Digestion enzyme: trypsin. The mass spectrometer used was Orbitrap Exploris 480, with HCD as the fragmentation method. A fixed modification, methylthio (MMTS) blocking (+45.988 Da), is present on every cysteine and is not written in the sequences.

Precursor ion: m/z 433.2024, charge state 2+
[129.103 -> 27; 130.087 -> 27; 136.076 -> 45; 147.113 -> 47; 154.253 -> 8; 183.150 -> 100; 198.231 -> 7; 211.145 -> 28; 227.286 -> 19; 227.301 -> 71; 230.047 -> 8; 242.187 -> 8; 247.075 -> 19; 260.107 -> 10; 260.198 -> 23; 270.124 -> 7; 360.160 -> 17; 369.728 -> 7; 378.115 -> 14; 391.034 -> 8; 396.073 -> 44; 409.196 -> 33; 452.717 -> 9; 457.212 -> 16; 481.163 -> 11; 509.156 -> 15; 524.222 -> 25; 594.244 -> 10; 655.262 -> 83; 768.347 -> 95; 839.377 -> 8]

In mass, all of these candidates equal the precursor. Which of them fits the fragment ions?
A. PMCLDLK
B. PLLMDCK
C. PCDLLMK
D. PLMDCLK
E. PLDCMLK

Choose D, PLMDCLK.

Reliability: near certain
Fragment annotation: a2 = 183.15; y6 = 768.35; y5 = 655.26; y1 = 147.11; MDC internal = 396.07; y3 = 409.20; b2 = 211.15; y1-18 = 129.10; y1-17 = 130.09; y4 = 524.22; y2 = 260.20; MD internal = 247.08; LMD internal = 360.16; b4 = 457.21; LMDC internal = 509.16; DCL internal = 378.12; y2-18 = 242.19